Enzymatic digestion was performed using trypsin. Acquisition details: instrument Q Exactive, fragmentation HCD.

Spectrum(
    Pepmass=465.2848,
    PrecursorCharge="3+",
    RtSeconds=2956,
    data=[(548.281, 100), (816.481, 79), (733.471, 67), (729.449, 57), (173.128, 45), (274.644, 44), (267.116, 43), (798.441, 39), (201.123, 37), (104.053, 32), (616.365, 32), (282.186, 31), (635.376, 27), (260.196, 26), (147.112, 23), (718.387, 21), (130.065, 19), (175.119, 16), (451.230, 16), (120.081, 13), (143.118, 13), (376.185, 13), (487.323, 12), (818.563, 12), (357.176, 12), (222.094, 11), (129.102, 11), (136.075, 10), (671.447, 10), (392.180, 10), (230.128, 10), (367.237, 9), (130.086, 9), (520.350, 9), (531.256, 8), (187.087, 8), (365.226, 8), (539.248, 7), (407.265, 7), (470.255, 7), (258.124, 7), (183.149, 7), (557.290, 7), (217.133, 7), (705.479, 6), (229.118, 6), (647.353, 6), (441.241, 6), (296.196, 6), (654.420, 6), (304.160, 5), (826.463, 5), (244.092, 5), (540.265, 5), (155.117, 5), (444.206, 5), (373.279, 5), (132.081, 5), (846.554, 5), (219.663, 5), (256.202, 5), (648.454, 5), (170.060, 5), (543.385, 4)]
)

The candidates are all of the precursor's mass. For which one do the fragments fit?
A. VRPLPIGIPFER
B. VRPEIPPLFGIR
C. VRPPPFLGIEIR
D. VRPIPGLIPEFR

It's A: VRPLPIGIPFER. b and y ion matches: 10 for A, 1 for B, 1 for C and 8 for D.

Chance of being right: 90%
Explained peaks: [(548.281, "y4"), (733.471, "b7"), (274.644, "y4++"), (282.186, "b5++"), (718.387, "y6"), (175.119, "y1"), (451.230, "y3"), (120.081, "b2-NH3++"), (818.563, "a8"), (367.237, "b7++"), (531.256, "y4-NH3"), (705.479, "a7"), (304.160, "y2"), (846.554, "b8")]
Likely interfering peptide: MYDLFIK, charge 2, m/z 465.24; its peaks: y1 147.112, y2 260.196, y3 407.265, y4 520.350, y5 635.376, y6 798.441